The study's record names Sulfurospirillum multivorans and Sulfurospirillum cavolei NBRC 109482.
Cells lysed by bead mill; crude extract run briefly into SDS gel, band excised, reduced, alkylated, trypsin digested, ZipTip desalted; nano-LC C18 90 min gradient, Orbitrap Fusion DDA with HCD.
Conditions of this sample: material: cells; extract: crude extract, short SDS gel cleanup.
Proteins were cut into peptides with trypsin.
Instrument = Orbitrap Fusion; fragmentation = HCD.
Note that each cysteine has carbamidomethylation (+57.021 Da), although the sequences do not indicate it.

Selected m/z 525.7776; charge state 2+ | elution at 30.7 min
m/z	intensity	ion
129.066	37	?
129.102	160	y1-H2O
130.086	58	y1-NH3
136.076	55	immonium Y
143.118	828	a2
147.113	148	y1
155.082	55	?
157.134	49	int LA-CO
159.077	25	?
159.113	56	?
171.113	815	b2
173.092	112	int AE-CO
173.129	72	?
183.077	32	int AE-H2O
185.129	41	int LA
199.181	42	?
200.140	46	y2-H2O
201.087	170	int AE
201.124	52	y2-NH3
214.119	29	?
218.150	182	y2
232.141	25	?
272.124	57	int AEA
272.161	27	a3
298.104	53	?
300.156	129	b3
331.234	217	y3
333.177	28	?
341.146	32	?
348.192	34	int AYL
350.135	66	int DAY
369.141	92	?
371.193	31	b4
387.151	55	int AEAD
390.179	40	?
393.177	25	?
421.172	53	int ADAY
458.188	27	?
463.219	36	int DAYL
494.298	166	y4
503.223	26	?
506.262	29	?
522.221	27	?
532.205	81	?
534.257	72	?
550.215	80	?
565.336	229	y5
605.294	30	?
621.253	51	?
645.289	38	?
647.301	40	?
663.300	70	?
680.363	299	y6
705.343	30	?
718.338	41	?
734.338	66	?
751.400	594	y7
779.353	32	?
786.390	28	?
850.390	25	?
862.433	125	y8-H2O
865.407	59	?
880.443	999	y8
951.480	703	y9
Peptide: VAEADAYLAK
Confidence: very high, 99%
Modifications: none; Intensity explained: 82%; Bonds covered: 9 of 9; Organism: Sulfurospirillum multivorans; Precursor neutral mass: 1049.541 Da; Order taken from the database: none